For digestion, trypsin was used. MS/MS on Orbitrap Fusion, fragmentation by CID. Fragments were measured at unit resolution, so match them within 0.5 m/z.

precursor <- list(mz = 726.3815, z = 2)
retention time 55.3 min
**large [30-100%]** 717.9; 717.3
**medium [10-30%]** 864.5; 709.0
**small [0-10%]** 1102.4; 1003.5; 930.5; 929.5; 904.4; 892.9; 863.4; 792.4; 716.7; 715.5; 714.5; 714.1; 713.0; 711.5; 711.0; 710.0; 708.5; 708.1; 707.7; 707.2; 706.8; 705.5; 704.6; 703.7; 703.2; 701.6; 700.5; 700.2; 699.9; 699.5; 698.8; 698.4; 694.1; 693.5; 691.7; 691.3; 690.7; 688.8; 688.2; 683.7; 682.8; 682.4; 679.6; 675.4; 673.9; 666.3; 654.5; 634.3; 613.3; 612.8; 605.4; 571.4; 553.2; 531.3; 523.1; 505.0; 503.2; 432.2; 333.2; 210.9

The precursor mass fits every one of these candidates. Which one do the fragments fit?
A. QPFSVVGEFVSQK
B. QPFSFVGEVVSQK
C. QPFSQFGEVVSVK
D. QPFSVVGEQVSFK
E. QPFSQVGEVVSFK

Option: C; peptide: QPFSQFGEVVSVK. Looking at matched b and y ions, we get 2 for A, 2 for B, 7 for C, 2 for D and 3 for E.

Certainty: confident, 99%
Fragment annotation: 333.2 (y3), 531.3 (y5), 571.4 (b5-NH3), 699.5 (y7-H2O), 792.4 (b7), 864.5 (y8), 904.4 (b8-NH3), 1003.5 (b9-NH3), 1102.4 (b10-NH3)